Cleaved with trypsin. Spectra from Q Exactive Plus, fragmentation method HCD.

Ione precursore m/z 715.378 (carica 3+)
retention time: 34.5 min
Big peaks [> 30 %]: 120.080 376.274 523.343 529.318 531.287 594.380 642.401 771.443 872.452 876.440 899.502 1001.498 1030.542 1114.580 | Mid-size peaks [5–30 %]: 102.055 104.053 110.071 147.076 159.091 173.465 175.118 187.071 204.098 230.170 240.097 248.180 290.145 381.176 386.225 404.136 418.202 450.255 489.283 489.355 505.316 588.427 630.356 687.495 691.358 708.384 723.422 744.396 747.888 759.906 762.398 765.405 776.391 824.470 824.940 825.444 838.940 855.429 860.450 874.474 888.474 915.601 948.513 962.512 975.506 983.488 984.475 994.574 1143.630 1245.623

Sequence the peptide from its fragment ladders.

For precursor m/z 715.378 and charge 3+: neutral mass 2143.112 Da.

y ladder as read from the C-terminus, with water plus a proton (19.018) as the base:
y1 175.118: +156.100 = R
y2 290.145: +115.027 = D
y3 418.202: +128.057 = Q
y4 531.287: +113.085 = L/I
y5 630.356: +99.069 = V
y6 744.396: +114.040 = N
y7 872.452: +128.056 = Q
y8 1001.498: +129.046 = E
y9 1114.580: +113.082 = L/I
y10 1245.623: +131.043 = M
Last y ion to MH+: 898.50 = residues not identified by this step

b series (read from the N-terminus; start 1.007, a proton):
b? 529.318: +528.311 = a mass that would fit L/I + W, after taking off the terminal +229.16
b? 642.401: +113.083 = L/I
b? 771.443: +129.042 = E
b? 899.502: +128.059 = Q
b? 1030.542: +131.040 = M
b? 1143.630: +113.088 = L/I

So far the sequence reads {528.311}LEQMLEQNVLQDR, with masses in place of the unread parts. Each L may be isoleucine.

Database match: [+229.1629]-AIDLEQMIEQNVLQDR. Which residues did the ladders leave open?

[+229.1629]-AID weighs 528.311, for the gap of 528.311.
The peptide's calculated mass is 2143.115 Da.

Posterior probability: 99%
Explained peaks: 899.502 (b6); 1001.498 (y8); 642.401 (b4); 771.443 (b5); 1030.542 (b7); 529.318 (b3); 872.452 (y7); 531.287 (y4); 1114.580 (y9); 744.396 (y6); 230.170 (whole tag); 175.118 (y1); 104.053 (imm M); 102.055 (imm E); 630.356 (y5); 1245.623 (y10); 1143.630 (b8); 418.202 (y3); 983.488 (y8-H2O); 984.475 (y8-NH3); 855.429 (y7-NH3); 290.145 (y2)